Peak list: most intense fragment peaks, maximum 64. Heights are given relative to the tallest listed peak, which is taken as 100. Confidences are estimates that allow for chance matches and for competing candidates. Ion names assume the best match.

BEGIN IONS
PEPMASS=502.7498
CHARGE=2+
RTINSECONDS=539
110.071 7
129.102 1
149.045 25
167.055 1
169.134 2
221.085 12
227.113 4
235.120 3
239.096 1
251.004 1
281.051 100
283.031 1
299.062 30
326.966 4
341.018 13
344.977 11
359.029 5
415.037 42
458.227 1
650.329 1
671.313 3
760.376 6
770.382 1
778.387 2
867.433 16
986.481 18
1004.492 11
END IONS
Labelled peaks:
- y2, 227.113
- y6, 671.313
- y7, 770.382
- y8, 867.433
- b2, 235.120
- b6, 650.329
- b7, 778.387
- b8(2+), 458.227
- b7-H2O, 760.376
- prec, 1004.492
- H immonium, 110.071
Peptide: HPVSQTQHA (0.90)
PTMs: none | Chemical formula: C42H65N15O14 | Calculated monoisotopic mass: 1003.4835 Da | Error: +1.5 ppm | Explained intensity: 17% | Cleavages seen: 6 of 8 | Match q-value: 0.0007 | Precursor neutral mass: 1003.485 Da | Order not shown by the fragments: S4-T6

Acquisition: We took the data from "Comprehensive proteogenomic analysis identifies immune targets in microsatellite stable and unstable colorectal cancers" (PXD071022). organism=Homo sapiens. Experimental condition: material: primary tumor tissue (colon); clinical group: colorectal adenocarcinoma; extract: HLA class I peptides (W6/32 immunoprecipitation). The peptides under study were measured in the absence of a protease digestion step. Data were collected on Orbitrap Ascend.